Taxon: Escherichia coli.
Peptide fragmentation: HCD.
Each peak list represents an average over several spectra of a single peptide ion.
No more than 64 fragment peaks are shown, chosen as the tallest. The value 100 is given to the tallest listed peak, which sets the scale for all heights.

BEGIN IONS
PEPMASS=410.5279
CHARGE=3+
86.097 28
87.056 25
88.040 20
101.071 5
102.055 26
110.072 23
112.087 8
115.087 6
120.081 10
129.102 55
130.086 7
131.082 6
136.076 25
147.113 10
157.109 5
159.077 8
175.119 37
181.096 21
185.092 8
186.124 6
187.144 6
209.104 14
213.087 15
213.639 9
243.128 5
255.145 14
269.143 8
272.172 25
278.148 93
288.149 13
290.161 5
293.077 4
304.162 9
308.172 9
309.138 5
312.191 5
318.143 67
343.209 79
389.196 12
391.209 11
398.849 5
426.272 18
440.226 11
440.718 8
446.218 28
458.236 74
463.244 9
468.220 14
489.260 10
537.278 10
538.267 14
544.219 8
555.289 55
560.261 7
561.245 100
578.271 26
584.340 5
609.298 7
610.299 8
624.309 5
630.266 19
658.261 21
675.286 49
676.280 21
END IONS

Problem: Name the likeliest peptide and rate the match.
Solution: RMTGDNPDAPR (0.99)

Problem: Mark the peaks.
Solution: imm. N at 87.056, imm. D at 88.040, imm. R-NH3 at 112.087, int(TG-CO) at 131.082, y1-H2O at 157.109, int(TG) at 159.077, y1 at 175.119, int(PD-CO) at 185.092, int(PD) at 213.087, y2-NH3 at 255.145, y5-H2O 2+ at 269.143, y2 at 272.172, y5 2+ at 278.148, b2 at 288.149, y3 at 343.209, b3 at 389.196, y4-H2O at 440.226, b4 at 446.218, y4 at 458.236, y5-H2O at 537.278, y5-NH3 at 538.267, b5-NH3 at 544.219, y5 at 555.289, b5 at 561.245, b6-NH3 at 658.261, b6 at 675.286, b6 13C at 676.280

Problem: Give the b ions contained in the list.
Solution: b2, b3, b4, b5 and b6.